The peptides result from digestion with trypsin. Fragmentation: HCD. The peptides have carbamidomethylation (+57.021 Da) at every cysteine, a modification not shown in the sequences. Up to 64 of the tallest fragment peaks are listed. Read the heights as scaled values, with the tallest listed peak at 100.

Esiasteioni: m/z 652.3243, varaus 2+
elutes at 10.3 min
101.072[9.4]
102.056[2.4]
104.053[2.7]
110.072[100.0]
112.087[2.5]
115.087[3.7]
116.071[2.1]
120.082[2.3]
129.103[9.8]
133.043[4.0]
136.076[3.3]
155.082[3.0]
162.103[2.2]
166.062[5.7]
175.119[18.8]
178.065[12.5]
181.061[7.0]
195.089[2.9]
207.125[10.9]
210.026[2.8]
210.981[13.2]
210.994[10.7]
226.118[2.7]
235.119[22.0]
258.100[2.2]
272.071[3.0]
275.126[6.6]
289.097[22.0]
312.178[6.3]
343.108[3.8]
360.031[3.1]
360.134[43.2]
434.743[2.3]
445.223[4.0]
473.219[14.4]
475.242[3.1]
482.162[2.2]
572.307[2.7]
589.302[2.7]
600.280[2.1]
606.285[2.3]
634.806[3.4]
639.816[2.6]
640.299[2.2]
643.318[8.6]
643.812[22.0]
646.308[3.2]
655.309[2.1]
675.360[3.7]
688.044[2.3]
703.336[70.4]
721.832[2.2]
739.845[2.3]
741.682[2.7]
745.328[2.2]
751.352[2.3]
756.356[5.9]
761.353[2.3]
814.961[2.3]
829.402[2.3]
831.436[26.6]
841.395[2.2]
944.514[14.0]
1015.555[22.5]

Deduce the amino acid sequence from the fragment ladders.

The precursor appears at m/z 652.3243 with charge 2+; its neutral mass is 1302.634 Da.

y series read C-terminus first; origin at water plus a proton (19.018):
y1 175.119: +156.101 = R
y2 312.178: +137.059 = H
y3 475.242: +163.064 = Y
y4 606.285: +131.043 = M
y5 703.336: +97.051 = P
y6 831.436: +128.100 = K
y7 944.514: +113.078 = L/I
y8 1015.555: +71.041 = A
Interval from the last y ion to the full peptide (MH+): 288.09 = maybe C(+57.02) + Q; order not shown

Starting from a proton (1.007), the b series reads from the N-terminus:
b2 289.097: +288.090 = maybe C(+57.02) + Q; order not shown
b3 360.134: +71.037 = A
b4 473.219: +113.085 = L/I
b ion 829.402: +356.183 = unidentified residues
Going from the last b ion to the whole peptide (MH+ minus water): 456.23 = unidentified residues

What the steps support is [gap 288.090]ALKPMYHR; they leave the rest open. Mass does not tell L from I, so L stands for either.

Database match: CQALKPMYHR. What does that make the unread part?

C(cam)Q weighs 288.089, for the gap of 288.090.
Total: 1302.633 Da calculated, 1302.634 Da from the precursor.

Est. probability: 99%
Peak assignments:
110.072 imm(H)
703.336 y5
360.134 b3
831.436 y6
1015.555 y8
289.097 b2
643.812 parent-NH3^2
175.119 y1
473.219 b4
944.514 y7
101.072 imm(Q)
643.318 parent-H2O^2
312.178 y2
133.043 a1
445.223 a4
343.108 b3-NH3
136.076 imm(Y)
475.242 y3
272.071 b2-NH3
572.307 y9^2
104.053 imm(M)
112.087 imm(R-NH3)
606.285 y4
829.402 b7